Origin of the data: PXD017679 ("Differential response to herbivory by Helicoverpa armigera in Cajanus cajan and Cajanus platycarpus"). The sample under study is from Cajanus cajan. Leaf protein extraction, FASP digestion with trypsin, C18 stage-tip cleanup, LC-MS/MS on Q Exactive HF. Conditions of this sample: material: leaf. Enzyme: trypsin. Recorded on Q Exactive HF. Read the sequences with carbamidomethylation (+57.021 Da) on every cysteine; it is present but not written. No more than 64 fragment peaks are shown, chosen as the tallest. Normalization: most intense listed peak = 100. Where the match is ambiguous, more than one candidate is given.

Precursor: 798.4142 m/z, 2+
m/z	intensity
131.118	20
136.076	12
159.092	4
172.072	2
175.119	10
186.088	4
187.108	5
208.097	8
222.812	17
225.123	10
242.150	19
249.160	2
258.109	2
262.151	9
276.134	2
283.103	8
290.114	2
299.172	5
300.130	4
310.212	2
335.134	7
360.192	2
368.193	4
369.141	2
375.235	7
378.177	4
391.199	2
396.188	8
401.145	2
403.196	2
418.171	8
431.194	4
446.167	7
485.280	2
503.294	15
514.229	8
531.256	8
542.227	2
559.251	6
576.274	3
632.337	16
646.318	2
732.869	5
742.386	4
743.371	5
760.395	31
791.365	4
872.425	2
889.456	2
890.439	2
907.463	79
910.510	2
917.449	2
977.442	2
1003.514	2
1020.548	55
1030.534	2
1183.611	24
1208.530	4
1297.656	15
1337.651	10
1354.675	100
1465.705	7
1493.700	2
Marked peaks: {"y1": 175.119, "y2": 262.151, "y3": 375.235, "y4": 503.294, "y5": 632.337, "y6": 760.395, "y7": 907.463, "y8": 1020.548, "y9": 1183.611, "y10": 1297.656, "y11": 1354.675, "b2": 242.150, "b3": 299.172, "b5": 576.274, "y4-H2O": 485.280, "y6-H2O": 742.386, "y6-NH3": 743.371, "y7-H2O": 889.456, "y7-NH3": 890.439, "y8-NH3": 1003.514, "y11-NH3": 1337.651, "y12-NH3": 1465.705, "y12-H2O^2+": 732.869, "b2-NH3": 225.123, "b4-NH3": 396.188, "b5-NH3": 559.251, "internal GN": 172.072, "internal QG": 186.088, "internal QE": 258.109, "internal FQ": 276.134, "internal QGN": 300.130, "internal GNY": 335.134, "internal NYL": 391.199, "imm. Y": 136.076}
Likeliest peptide: LQGNYLFQEQLSR
Est. probability: 99%
Calculated mass: 1594.8104 Da; Precursor error: +2.2 ppm; Share of listed intensity explained: 78%; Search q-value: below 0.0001; From protein: Uncharacterized protein DDB-G0288155 (KK1_013104, A0A151TIB2); Protein positions: 29-41; Residues the ladder does not order: L1-Q2